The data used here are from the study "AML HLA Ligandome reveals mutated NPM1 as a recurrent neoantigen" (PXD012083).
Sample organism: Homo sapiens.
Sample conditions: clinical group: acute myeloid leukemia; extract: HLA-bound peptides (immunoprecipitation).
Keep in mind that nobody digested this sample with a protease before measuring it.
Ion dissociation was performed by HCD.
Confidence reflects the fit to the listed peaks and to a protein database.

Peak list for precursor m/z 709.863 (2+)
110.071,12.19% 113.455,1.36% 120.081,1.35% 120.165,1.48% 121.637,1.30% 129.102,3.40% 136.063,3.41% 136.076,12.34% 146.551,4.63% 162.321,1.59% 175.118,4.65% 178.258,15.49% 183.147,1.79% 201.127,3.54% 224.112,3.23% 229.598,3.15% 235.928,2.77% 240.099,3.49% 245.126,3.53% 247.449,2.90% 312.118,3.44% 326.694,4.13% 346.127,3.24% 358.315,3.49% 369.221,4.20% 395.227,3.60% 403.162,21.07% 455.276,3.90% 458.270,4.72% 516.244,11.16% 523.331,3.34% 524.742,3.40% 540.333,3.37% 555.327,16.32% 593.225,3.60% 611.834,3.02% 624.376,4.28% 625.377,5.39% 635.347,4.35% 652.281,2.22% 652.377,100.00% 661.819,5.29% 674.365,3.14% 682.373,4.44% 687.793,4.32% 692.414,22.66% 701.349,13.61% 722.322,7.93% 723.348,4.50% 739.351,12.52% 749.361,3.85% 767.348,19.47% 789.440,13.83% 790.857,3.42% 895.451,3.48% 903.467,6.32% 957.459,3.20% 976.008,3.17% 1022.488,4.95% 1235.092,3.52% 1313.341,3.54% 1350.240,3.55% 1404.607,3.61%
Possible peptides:
1) [-17.0265]-QQYLNHPPPVSR (confidence 99%)
Bond coverage: 8 of 11 | Taxon: Homo sapiens | Precursor neutral mass: 1417.711 Da
Assignments:
* 175.118 = y1
* 458.270 = y4
* 555.327 = y5
* 652.377 = y6
* 326.694 = y6^2+
* 789.440 = y7
* 395.227 = y7^2+
* 903.467 = y8
* 240.099 = b2
* 403.162 = b3
* 516.244 = b4
* 767.348 = b6
* 245.126 = y2-17
* 635.347 = y6-17
* 739.351 = a6
* 701.349 = precursor-17^2+
* 110.071 = imm. H
* 136.076 = imm. Y